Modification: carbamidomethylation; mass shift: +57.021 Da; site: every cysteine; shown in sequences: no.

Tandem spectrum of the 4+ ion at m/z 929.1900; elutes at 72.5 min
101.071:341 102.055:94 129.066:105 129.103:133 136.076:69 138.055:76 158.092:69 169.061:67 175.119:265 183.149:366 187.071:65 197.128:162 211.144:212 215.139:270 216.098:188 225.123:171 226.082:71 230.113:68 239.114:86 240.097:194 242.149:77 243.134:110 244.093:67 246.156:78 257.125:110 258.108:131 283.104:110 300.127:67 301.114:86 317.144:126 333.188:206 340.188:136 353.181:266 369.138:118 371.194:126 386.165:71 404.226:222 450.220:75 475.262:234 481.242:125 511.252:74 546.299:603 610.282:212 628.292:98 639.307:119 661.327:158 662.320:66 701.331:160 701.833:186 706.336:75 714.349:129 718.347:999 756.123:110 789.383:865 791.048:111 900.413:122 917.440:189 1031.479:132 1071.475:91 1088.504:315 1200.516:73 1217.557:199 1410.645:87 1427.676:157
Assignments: y_8 = 718.347, y_9 = 789.383, y_6 = 546.299, internal PI-28 = 183.149, imm(Q) = 101.071, y_12 = 1088.504, a_2 = 215.139, b_3-18 = 353.181, y_1 = 175.119, y_5 = 475.262, y_4 = 404.226, internal PI = 211.144, b_5-18 = 610.282, y_3 = 333.188, y_13 = 1217.557, internal QE-18 = 240.097, y_10 = 917.440, internal TN = 216.098, b_2-18 = 225.123, y_7 = 661.327, y_15 = 1427.676, internal PIE = 340.188, y_11 = 1031.479, internal QE = 258.108, y_15^2+ = 714.349, b_3 = 371.194, internal TNT = 317.144, b_4-18 = 481.242, y_10-17 = 900.413, internal PIEGNQ = 639.307, b_2 = 243.134, internal NEG-18 = 283.104, internal QQ = 257.125, internal AG = 129.066, b_5 = 628.292, a_1 = 102.055, y_12-17 = 1071.475, b_13-18 = 1410.645, internal NEG = 301.114, y_2 = 246.156, internal IQ = 242.149, y_10-18^2+ = 450.220, internal PIEGN = 511.252, y_13-17 = 1200.516, internal QQE = 386.165, internal NE-18 = 226.082, y_1-17 = 158.092, internal AAS = 230.113, internal NE = 244.093, internal EG-18 = 169.061, internal GNQ = 300.127, internal EG = 187.071
Candidate: EIQQELSSGRNEGQLNGETNTPIEGNQAGDAAASAR isolated at M+1
Conf.: fair
Alternatives: EIQQELSSGRNEGQLN[+0.9840]GETNTPIEGNQAGDAAASAR (speculative)
Protein match: Protein SON (SON, P18583)
Residues: 19-54
Protein's organism: Homo sapiens

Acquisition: Species: Homo sapiens. Recorded for this sample: material: peripheral blood mononuclear cells; treatment: untreated control; extract: nuclear proteins; method: Q Exactive LC-MS/MS. Enzymatic digestion was performed using trypsin. Note that fragmentation was by HCD.